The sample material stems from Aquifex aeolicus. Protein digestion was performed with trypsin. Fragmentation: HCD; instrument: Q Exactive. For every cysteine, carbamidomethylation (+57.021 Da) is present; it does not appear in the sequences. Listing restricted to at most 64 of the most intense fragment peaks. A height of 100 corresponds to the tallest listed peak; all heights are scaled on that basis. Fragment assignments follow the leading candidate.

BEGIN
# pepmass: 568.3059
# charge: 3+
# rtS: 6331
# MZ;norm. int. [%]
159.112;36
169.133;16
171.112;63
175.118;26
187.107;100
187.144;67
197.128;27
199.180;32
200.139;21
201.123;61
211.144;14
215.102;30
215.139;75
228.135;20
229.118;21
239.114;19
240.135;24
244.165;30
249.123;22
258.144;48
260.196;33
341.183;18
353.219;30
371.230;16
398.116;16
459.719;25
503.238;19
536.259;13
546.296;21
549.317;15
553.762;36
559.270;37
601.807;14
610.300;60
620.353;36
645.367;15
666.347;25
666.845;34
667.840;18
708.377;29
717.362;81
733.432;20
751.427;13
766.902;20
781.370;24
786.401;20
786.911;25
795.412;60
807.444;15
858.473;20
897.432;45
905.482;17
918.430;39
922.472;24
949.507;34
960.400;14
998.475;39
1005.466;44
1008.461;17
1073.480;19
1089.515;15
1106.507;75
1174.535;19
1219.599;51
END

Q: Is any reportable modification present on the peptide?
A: No, there is none to report.

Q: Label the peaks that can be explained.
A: 260.196 y2 +IK; 666.347 y5 +ENY; 781.370 y6 +D; 918.430 y7 +H; 459.719 y7^2; 1005.466 y8 +S; 503.238 y8^2; 1106.507 y9 +T; 553.762 y9^2; 1219.599 y10 +L; 610.300 y10^2; 666.845 y11^2 +I; 717.362 y12^2 +T; 766.902 y13^2 +V; 795.412 y14^2 +G; 171.112 b2 +LG; 371.230 b4 +VT; 786.401 y14-H2O^2; 786.911 y14-NH3^2; 353.219 b4-H2O; 240.135 int(GVT-H2O); 258.144 int(GVT)

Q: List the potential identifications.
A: LGVTILTSHDENYIK (99%)